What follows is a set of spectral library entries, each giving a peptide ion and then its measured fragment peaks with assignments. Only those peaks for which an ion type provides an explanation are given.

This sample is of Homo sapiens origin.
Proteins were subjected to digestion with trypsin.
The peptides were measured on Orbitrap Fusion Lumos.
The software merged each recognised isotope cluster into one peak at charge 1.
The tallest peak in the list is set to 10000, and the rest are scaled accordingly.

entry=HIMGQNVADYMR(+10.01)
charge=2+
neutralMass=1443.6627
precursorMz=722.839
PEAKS
110.071   1064 <immonium H>
136.076   145 <immonium Y>
185.128   717 <y1>
223.155   3333 <a2>
251.150   2749 <b2>
316.171   559 <y2>
364.180   621 <b3-H2O>
382.192   151 <b3>
479.232   787 <y3>
567.271   203 <b5>
665.297   179 <y5>
764.369   162 <y6>
878.407   459 <y7>
966.446   298 <b9>
1006.464   223 <y8>
1063.487   2600 <y9>
1194.528   10000 <y10>
1307.611   1635 <y11>
$$$$
Estimated probability: 99%

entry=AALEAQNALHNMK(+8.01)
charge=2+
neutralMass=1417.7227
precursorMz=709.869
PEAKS
115.087   149 <a2>
137.116   282 <y1-H2O>
143.081   205 <b2>
155.127   442 <y1>
185.128   183 <int AL>
200.103   158 <int AQ>
215.139   181 <int LE-CO>
243.134   341 <int LE>
256.166   721 <b3>
286.168   151 <y2>
314.171   324 <int ALE>
357.213   173 <a4>
385.208   585 <b4>
400.211   587 <y3>
428.250   154 <a5>
456.246   236 <b5>
537.270   908 <y4>
567.290   113 <b11++>
584.310   163 <b6>
630.315   197 <y11-NH3++>
650.354   505 <y5>
680.335   119 <b7-H2O>
701.358   773 <precursor-NH3++>
721.390   399 <y6>
835.437   933 <y7>
946.468   655 <y8-NH3>
963.496   936 <y8>
1017.506   235 <y9-NH3>
1019.531   204 <b10>
1034.531   2637 <y9>
1133.573   190 <b11>
1146.553   242 <y10-NH3>
1163.574   2668 <y10>
1264.615   180 <b12>
1276.659   2136 <y11>
1347.694   479 <y12>
1418.727   10000 <precursor>
$$$$
Estimated probability: 99%

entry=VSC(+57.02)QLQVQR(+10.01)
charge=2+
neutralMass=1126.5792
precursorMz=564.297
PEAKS
133.043   967 <immonium C(cam)>
159.112   691 <a2>
185.127   2875 <y1>
187.107   1435 <b2>
313.185   2118 <y2>
329.126   2097 <b3-H2O>
412.253   2145 <y3>
475.195   711 <b4>
540.311   5005 <y4>
653.395   7582 <y5>
781.447   10000 <y6>
924.458   1836 <y7-NH3>
941.483   8751 <y7>
1011.489   1264 <y8-NH3>
1028.514   6342 <y8>
$$$$
Estimated probability: 99%

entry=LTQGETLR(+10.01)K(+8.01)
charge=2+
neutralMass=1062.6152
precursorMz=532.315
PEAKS
137.116   304 <y1-H2O>
155.127   161 <y1>
187.144   296 <a2>
197.128   286 <b2-H2O>
215.139   414 <b2>
416.244   414 <y7-H2O++>
535.366   231 <y4>
664.412   173 <y5>
721.431   1208 <y6>
832.464   1254 <y7-NH3>
849.490   2151 <y7>
950.538   1681 <y8>
1063.621   10000 <precursor>
$$$$
Estimated probability: 99%

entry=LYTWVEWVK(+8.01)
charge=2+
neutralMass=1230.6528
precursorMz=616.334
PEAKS
136.076   4062 <immonium Y>
155.127   420 <y1>
159.092   643 <immonium W>
249.160   4292 <a2>
277.155   1367 <b2>
440.275   598 <y3>
569.315   955 <y4>
668.386   2129 <y5>
854.466   2240 <y6>
955.515   10000 <y7>
$$$$
Estimated probability: 99%